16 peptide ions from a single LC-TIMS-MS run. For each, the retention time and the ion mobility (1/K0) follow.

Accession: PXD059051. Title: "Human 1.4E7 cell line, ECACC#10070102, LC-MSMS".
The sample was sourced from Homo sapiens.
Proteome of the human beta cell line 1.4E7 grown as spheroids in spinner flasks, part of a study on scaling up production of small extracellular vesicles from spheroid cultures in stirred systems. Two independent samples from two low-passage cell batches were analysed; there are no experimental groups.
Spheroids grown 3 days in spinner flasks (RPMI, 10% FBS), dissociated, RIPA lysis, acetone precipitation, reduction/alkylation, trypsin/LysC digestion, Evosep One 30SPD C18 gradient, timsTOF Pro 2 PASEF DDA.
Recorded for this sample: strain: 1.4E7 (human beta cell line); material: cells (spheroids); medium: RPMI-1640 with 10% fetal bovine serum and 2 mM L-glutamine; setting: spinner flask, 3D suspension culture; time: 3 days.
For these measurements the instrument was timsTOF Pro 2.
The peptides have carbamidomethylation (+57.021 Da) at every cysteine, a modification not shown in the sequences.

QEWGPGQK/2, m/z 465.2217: 9.4 min, 1/K0 0.770
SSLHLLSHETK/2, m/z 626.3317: 10.0 min, 1/K0 0.951
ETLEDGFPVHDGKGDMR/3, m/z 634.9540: 18.0 min, 1/K0 0.881
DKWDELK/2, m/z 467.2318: 14.0 min, 1/K0 0.789
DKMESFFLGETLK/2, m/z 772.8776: 34.2 min, 1/K0 1.039
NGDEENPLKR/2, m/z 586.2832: 8.0 min, 1/K0 0.874
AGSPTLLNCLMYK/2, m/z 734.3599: 34.1 min, 1/K0 0.982
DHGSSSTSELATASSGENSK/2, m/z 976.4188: 8.4 min, 1/K0 1.134
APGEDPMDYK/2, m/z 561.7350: 14.1 min, 1/K0 0.870
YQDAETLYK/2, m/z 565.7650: 14.0 min, 1/K0 0.871
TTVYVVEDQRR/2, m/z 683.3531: 11.7 min, 1/K0 0.984
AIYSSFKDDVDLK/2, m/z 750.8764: 24.2 min, 1/K0 1.066
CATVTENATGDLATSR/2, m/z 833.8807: 14.5 min, 1/K0 1.054
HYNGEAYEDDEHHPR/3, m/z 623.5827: 5.8 min, 1/K0 0.876
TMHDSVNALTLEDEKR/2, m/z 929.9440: 16.1 min, 1/K0 1.143
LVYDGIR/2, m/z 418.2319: 17.1 min, 1/K0 0.755